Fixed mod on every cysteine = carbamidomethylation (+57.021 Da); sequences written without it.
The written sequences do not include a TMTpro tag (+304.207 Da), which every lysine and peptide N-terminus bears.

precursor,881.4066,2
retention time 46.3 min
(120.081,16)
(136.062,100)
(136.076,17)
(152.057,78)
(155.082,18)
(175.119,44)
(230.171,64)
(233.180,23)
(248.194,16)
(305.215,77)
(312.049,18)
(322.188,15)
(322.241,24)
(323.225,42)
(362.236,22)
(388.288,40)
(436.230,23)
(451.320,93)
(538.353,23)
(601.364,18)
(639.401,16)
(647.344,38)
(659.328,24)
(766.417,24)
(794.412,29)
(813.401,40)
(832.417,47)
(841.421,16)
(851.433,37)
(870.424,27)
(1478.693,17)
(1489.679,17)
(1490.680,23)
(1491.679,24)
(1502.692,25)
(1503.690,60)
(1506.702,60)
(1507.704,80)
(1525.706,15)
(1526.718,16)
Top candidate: GGGGNFGPGPGS(+79.97)NFR
Match confidence: 99%
Modified residues: phosphorylation on S12 | Theoretical neutral mass: 1760.7956 Da | Precursor error: +1.7 ppm | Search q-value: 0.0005 | Observed mass: 1760.799 Da
Marked peaks:
305.215,tag ion
832.417,p-98^2+
175.119,y1
813.401,y8-98
647.344,b5
851.433,b7
794.412,b6
870.424,y9-98
659.328,y6-98
766.417,a6
436.230,y3
362.236,b1
120.081,imm(F)
322.188,y2

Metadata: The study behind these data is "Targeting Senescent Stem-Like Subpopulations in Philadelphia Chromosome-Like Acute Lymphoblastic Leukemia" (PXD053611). This sample is of Mus musculus origin. The sample: run type: fraction series; material: leukemia cells from xenograft; health: CRLF2-rearranged Ph-like B-cell acute lymphoblastic leukemia; treatment: ruxolitinib in vivo; extract: TiO2 phosphopeptide enrichment; mixed channels: ruxolitinib 0, 3, 7, 28, 56 days in two xenograft models; fraction: 8. Protease used: trypsin. Instrument: Q Exactive HF; fragmentation: HCD.